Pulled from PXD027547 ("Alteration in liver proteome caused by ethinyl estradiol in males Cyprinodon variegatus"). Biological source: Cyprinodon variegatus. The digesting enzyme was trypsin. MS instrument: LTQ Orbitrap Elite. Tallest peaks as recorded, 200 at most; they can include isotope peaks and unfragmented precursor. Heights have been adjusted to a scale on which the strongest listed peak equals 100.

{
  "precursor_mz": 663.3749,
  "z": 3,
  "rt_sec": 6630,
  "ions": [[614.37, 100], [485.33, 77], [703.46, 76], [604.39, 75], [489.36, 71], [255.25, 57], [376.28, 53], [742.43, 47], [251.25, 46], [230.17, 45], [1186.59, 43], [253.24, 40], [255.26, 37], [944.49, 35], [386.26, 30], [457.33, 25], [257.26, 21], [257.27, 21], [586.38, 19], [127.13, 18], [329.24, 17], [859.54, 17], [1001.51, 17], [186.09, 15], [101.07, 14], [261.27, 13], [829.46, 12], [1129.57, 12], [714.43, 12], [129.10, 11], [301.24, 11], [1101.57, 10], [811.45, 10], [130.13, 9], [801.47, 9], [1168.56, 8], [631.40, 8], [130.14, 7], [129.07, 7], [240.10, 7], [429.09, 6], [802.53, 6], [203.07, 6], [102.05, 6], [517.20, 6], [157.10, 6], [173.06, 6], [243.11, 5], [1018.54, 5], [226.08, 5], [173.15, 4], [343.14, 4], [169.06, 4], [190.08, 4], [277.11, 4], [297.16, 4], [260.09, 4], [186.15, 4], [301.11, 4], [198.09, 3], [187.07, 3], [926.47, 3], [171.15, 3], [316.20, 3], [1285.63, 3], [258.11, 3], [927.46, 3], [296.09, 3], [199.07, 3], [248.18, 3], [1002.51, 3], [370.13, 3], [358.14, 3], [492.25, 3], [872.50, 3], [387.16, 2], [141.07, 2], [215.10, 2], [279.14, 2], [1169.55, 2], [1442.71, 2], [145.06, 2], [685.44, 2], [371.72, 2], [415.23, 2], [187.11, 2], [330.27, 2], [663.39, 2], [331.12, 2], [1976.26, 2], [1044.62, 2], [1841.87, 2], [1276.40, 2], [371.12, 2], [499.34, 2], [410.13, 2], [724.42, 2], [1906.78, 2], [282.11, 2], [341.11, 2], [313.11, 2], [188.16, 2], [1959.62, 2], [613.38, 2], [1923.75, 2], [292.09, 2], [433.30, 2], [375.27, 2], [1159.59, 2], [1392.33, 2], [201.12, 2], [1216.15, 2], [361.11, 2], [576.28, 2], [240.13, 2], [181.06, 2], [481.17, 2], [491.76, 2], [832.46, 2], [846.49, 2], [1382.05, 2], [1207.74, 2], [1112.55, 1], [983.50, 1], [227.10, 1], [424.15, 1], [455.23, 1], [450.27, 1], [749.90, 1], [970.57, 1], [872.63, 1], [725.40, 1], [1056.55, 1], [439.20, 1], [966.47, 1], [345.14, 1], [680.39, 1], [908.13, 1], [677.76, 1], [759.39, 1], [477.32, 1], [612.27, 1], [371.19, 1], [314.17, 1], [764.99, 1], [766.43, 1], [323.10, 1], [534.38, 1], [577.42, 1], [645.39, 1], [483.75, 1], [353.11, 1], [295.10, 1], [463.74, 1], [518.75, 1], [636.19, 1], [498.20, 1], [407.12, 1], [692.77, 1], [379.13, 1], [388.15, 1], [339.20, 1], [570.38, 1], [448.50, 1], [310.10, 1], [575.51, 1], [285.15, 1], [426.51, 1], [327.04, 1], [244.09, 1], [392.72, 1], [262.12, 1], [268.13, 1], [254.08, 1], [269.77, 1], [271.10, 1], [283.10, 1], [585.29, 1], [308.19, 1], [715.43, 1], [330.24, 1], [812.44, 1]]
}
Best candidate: (tmt)-VGVEQSDGQGVVDLK(tmt) [high, 99%]
Mods: a TMT 6/10/11-plex tag on the N-terminus and a TMT 6/10/11-plex tag on K15; Molecular formula: C80[13C]8H148N20[15N]2O29; Calculated mass: 1987.0992 Da; Explained intensity: 68%; Cleavages seen: 14 of 14; Protein: Fumarylacetoacetate hydrolase domain containing 2A (A0A3Q2FGK7); Position in protein: 49-63
Identified fragments: 101.07 immonium Q, 102.05 immonium E, 127.13 reporter, 129.10 int GV-CO, 130.13 reporter, 130.14 reporter, 145.06 int DG-CO, 157.10 int GV, 173.06 int DG, 186.09 int GQ, 187.11 int VD-CO, 203.07 int SD, 215.10 int VD, 230.17 intact tag, 240.10 int EQ-H2O, 243.11 int GQG, 258.11 int EQ, 260.09 int SDG, 285.15 int QGV, 301.11 int DGQ, 301.24 a1, 313.11 int QSD-H2O, 314.17 int VVD, 329.24 b1, 330.24 b1 iso1, 331.12 int QSD, 345.14 int EQS, 358.14 int DGQG, 371.19 int GVVD, 376.28 y1, 386.26 b2, 388.15 int QSDG, 457.33 a3, 485.33 b3, 489.36 y2, 586.38 y3-H2O, 604.39 y3, 614.37 b4, 685.44 y4-H2O, 703.46 y4, 714.43 a5, 715.43 a5 iso1, 724.42 b5-H2O, 725.40 b5-NH3, 742.43 b5, 801.47 a6, 802.53 y5, 811.45 b6-H2O, 829.46 b6, 859.54 y6, 926.47 b7-H2O, 927.46 b7-NH3, 944.49 b7, 970.57 y7-NH3, 983.50 b8-H2O, 1001.51 b8, 1002.51 b8 iso1, 1044.62 y8, 1101.57 a9, 1112.55 b9-NH3, 1129.57 b9, 1186.59 b10